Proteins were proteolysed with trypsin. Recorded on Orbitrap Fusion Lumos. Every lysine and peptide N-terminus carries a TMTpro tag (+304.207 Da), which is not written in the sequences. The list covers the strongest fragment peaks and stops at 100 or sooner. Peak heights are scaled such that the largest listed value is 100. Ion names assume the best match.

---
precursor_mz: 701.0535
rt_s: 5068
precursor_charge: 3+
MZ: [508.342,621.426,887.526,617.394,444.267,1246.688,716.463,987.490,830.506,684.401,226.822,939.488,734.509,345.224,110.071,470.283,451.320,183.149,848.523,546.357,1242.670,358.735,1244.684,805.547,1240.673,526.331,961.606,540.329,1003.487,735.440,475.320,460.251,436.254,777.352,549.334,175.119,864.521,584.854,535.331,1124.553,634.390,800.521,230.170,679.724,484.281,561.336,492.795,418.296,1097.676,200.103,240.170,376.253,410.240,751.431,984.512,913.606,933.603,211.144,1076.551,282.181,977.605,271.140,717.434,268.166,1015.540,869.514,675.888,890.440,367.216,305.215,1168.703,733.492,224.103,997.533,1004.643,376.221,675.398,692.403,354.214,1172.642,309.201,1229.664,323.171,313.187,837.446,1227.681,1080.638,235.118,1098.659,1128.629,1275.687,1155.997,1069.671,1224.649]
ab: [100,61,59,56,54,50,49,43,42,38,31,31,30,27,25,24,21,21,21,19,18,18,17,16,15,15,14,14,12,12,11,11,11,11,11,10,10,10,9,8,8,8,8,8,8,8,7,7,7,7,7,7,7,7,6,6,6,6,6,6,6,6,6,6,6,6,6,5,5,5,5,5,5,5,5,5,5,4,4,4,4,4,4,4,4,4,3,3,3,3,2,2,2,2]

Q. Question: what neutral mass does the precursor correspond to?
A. A neutral mass of 2100.139 Da follows from (m/z − 1.00728) × 3.

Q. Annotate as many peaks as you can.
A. 110.07 -> immonium H, 175.12 -> y1+, 305.22 -> tag ion, 345.22 -> y3+, 436.25 -> b1+, 460.25 -> y4+, 634.39 -> b3+, 679.72 -> p-CH4SO+++, 717.43 -> b4-H2O+, 735.44 -> b4+, 830.51 -> b5-H2O+, 848.52 -> b5+, 939.49 -> y9-CH4SO+, 961.61 -> b6+, 1003.49 -> y9+, 1076.55 -> y10-CH4SO+, 1098.66 -> b7+

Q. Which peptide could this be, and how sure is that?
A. MVVTLIHPIAM(ox)DDGLR (fairly confident)
Apparently also in the isolation window: AVAAVNGPIAQALIGK, charge 3, m/z 701.10; its peaks: 451.32 -> y1+, 475.32 -> b2+, 508.34 -> y2+, 546.36 -> b3+, 617.39 -> b4+, 621.43 -> y3+, 716.46 -> b5+, 734.51 -> y4+, 805.55 -> y5+, 887.53 -> b7+, 933.60 -> y6+, 1004.64 -> y7+, 1168.70 -> b10+